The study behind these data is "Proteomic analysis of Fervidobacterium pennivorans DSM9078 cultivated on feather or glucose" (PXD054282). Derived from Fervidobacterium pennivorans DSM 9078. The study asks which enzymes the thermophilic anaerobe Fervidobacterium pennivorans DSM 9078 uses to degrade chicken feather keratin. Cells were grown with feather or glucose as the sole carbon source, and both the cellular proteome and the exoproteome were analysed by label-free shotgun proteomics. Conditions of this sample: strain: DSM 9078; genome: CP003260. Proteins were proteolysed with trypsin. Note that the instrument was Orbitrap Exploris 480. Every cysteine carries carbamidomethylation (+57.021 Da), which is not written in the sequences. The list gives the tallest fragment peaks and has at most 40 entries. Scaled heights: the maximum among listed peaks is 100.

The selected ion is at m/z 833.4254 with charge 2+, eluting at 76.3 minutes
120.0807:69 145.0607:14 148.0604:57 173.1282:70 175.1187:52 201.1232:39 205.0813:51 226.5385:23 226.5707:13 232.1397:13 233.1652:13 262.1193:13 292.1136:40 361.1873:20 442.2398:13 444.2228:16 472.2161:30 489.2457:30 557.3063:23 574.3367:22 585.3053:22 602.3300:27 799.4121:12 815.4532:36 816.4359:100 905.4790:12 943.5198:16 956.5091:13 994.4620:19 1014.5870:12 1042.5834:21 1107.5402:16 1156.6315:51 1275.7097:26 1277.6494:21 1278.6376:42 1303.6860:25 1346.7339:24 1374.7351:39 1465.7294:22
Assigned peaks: 120.0807 is immonium F, 145.0607 is SG internal, 148.0604 is y1, 173.1282 is a2, 201.1232 is b2, 205.0813 is y2, 262.1193 is NF internal, 292.1136 is y3, 361.1873 is VNF internal, 943.5198 is b9, 994.4620 is y9, 1014.5870 is a10, 1042.5834 is b10, 1107.5402 is y10, 1156.6315 is b11, 1277.6494 is y12, 1346.7339 is a13, 1374.7351 is b13, 1465.7294 is y14
Peptide call: SLSTGLIRDVNFASGE
Certainty: 99%
Other candidates: none close
Theoretical neutral mass: 1664.8370 Da
Organism: Fervidobacterium pennivorans
Termini: one end was not made by the enzyme
Stretches of unproven order: S1-L2, S3-T4, G5-L6, R8-D9, F12-A13